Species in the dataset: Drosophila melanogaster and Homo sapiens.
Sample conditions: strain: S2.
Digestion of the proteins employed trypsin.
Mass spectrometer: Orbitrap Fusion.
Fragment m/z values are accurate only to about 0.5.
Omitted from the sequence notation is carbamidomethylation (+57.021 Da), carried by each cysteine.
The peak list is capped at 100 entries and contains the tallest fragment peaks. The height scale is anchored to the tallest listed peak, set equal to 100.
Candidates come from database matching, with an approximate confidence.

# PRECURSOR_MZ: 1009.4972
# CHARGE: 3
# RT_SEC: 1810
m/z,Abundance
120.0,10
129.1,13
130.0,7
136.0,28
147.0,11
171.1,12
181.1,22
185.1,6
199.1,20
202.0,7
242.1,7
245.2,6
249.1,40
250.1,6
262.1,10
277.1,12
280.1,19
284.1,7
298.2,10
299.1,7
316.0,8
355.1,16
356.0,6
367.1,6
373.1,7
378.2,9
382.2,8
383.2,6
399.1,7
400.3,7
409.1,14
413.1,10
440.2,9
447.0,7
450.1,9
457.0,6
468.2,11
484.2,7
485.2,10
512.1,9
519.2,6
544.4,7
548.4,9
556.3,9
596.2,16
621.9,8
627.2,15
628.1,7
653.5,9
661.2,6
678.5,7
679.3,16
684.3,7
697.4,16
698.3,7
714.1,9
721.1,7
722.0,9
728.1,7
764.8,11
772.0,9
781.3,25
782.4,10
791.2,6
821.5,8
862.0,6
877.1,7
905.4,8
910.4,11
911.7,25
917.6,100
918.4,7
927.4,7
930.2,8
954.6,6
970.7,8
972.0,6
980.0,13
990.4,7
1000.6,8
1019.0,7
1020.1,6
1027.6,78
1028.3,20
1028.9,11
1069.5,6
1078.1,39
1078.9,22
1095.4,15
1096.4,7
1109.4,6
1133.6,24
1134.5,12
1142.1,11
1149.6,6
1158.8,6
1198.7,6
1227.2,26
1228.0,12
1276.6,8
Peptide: LYPTVGLQTPGEEVDANFGQEPFKFDK
Probability correct: 99%
Mods: none
Precursor error: -0.4 ppm
Explained intensity: 41%
Bonds covered: 16 of 26
Observed mass: 3025.470 Da
Residues the ladder does not order: L1-Y2, P3-T4, P10-E13, D15-F18, G19-Q20, F23-K24
Annotated peaks: imm. F 120.0 | imm. Y 136.0 | y1 147.0 | a2 249.1 | y2 262.1 | b2 277.1 | y3 409.1 | y4-H2O 519.2 | b5-H2O 556.3 | y5 684.3 | y13(2+) 772.0 | y6 781.3 | y6+i 782.4 | y14(2+) 821.5 | y7 910.4 | y25(3+) 917.6 | y18(2+) 1027.6 | y19(2+) 1078.1 | y9 1095.4 | y9+i 1096.4 | b11-H2O 1109.4 | y20(2+) 1142.1 | y21(2+) 1198.7 | y22(2+) 1227.2 | y23(2+) 1276.6